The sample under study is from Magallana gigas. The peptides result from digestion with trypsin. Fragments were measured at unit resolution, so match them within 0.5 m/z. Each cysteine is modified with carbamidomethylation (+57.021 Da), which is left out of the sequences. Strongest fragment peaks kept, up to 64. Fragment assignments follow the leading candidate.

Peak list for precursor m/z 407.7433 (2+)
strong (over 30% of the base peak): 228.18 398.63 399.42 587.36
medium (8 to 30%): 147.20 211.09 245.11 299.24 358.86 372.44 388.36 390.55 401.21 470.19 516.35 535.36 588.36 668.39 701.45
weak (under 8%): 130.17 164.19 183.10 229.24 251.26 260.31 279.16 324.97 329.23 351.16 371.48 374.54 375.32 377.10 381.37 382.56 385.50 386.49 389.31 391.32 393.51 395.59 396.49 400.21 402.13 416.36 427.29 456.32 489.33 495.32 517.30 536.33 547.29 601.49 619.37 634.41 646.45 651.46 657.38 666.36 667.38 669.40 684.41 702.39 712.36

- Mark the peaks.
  {"147.20": "y1", "260.31": "y2", "388.36": "y3", "516.35": "y4", "587.36": "y5", "701.45": "y6", "228.18": "b2", "299.24": "b3", "427.29": "b4", "668.39": "b6", "130.17": "y1-NH3", "684.41": "y6-NH3", "211.09": "b2-NH3", "651.46": "b6-NH3", "398.63": "prec-H2O 2+", "517.30": "y4 isotope", "588.36": "y5 isotope", "669.40": "b6 isotope", "702.39": "y6 isotope"}

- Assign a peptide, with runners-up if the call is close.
  LNAQQLK
Chance of being right: 0.99

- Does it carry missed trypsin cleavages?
  No site was missed.

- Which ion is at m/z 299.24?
  The peak at m/z 299.24 is the ion b3, which here means the first 3 residues (LNA), charge 1+.

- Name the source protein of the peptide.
  ATP synthase F1 subunit epsilon (A0A8W8NUA7), residues 63 to 69 (other genes whose proteins hold it: 2).

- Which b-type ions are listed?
  b2, b3, b4 and b6.